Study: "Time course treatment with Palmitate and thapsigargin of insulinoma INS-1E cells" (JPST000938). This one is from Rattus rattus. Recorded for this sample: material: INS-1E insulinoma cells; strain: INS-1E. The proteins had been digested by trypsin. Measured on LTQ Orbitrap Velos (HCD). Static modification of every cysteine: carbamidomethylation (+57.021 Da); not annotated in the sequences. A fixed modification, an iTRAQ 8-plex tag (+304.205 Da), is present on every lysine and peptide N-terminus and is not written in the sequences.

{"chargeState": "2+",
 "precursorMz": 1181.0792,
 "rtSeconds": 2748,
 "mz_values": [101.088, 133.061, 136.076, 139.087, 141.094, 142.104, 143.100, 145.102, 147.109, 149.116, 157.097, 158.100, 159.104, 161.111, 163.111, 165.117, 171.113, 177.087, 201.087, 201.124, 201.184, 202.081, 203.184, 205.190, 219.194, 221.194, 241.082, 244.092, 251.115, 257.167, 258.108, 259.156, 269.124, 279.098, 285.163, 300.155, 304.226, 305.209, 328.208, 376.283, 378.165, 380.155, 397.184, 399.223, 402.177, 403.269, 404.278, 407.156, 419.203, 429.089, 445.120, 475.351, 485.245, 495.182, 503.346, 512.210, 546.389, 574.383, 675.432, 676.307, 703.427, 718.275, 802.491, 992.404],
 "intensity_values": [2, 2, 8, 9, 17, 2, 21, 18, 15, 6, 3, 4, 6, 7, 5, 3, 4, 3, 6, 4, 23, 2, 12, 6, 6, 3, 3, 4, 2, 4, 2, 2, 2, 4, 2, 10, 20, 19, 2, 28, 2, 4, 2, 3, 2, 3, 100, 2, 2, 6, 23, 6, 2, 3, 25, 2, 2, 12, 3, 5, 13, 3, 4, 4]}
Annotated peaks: 404.278: b1; 376.283: a1; 503.346: b2; 305.209: intact tag; 703.427: b4; 574.383: b3; 300.155: VAE internal; 136.076: imm. Y; 475.351: a2; 802.491: b5; 399.223: VAEV internal; 177.087: y2; 675.432: a4; 407.156: YDQ internal; 419.203: RFD internal; 546.389: a3; 378.165: VYD internal
Possible peptides:
#1 VVAEVYDQERFDNSDLSA | 0.90
PTMs: only the fixed ones | Formula: C95[13C]7H157N26[15N]O37 | Monoisotopic mass: 2360.1439 Da | Mass error: -0.0 ppm | Intensity explained: 45% | Protein match: Poly(U)-binding-splicing factor PUF60 (Puf60, Q9WV25) | Position in protein: 547-564 | Neutral mass: 2360.144 Da